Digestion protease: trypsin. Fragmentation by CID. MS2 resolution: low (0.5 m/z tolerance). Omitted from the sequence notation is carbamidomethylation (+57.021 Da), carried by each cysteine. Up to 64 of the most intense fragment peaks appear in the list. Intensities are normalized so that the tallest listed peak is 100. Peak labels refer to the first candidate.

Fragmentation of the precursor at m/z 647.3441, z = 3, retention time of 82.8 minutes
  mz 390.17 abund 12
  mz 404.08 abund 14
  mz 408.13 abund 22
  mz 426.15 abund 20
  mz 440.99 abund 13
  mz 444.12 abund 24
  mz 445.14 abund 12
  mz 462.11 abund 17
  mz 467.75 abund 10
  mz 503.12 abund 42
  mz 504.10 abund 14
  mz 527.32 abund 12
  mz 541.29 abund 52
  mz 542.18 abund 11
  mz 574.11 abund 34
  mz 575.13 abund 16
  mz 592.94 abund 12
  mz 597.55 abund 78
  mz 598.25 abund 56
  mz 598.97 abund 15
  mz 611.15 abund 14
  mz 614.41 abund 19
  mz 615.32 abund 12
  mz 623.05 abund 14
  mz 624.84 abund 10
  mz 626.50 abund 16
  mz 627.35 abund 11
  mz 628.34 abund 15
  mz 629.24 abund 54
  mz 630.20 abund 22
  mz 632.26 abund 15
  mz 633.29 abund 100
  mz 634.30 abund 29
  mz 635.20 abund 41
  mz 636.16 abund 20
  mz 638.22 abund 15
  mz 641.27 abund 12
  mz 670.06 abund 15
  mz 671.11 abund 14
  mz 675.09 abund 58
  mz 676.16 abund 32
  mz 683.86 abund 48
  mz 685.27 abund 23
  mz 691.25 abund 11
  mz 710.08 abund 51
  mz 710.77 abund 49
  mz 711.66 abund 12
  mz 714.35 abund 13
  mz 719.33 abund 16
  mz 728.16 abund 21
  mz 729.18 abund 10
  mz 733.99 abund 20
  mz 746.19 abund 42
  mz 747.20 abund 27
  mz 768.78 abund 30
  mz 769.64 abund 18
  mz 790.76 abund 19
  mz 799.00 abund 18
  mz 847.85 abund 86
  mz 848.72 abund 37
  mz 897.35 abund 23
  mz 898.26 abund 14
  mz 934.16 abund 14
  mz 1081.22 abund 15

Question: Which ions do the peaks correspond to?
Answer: 404.08 [y_4], 467.75 [b_8(2+)], 503.12 [y_5], 504.10 [y_5 13C], 541.29 [b_9(2+)], 574.11 [y_6], 575.13 [y_6 13C], 597.55 [b_10(2+)], 633.29 [b_11(2+)], 641.27 [prec-H2O(3+)], 675.09 [y_7], 676.16 [y_7 13C], 683.86 [b_12(2+)], 691.25 [b_6], 719.33 [b_13(2+)], 746.19 [y_8], 768.78 [b_14(2+)], 897.35 [b_17(2+)], 934.16 [b_8], 1081.22 [b_9]

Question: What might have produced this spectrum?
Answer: (ac)-TTHVPLQDFLATAVDAAK
ID confidence: 99%